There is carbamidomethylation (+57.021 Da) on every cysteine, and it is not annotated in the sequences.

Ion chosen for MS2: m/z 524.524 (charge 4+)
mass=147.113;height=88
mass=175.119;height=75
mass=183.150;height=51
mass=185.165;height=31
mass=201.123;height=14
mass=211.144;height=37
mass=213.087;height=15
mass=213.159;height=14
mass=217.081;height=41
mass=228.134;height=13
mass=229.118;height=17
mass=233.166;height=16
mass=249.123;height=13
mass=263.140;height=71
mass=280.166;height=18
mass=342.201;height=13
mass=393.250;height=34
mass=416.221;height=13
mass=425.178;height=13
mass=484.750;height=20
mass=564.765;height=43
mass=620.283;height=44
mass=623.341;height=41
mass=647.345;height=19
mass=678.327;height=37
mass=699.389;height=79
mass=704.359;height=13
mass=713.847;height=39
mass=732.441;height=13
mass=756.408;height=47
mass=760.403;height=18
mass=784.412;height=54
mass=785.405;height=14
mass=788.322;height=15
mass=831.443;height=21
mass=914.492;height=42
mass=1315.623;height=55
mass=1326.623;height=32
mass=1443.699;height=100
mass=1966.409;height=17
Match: LVEWIVVQCGPDVGRPDR
Posterior probability: 0.90
Modified residues: only the fixed ones
Matched intensity: 30%
Backbone bonds with an ion: 8 of 17
Peak identities:
y1	175.119
a2	185.165
b2	213.159
b3	342.201
y9++	484.750
y10++	564.765
y11-NH3++	620.283
y12++	678.327
y6	699.389
y14++	784.412

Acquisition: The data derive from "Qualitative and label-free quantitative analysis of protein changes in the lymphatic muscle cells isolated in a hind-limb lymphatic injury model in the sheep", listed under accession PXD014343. Taxon: Ovis aries. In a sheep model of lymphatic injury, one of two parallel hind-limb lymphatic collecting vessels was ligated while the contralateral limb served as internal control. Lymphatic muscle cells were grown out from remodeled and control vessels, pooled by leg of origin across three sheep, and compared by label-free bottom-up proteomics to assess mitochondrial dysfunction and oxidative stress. Primary lymphatic muscle cells (passages 5-7) lysed in 8 M urea/2% SDS/ammonium bicarbonate, sonicated, reduced, alkylated, trypsin digested; label-free LC-MS/MS on Q Exactive Plus (spectral counting and MS1 area). The sample: material: primary lymphatic muscle cells (cultured); medium: DMEM high glucose with 10% fetal bovine serum; pooling: cells pooled from three sheep by leg of origin. Digestion was done with trypsin.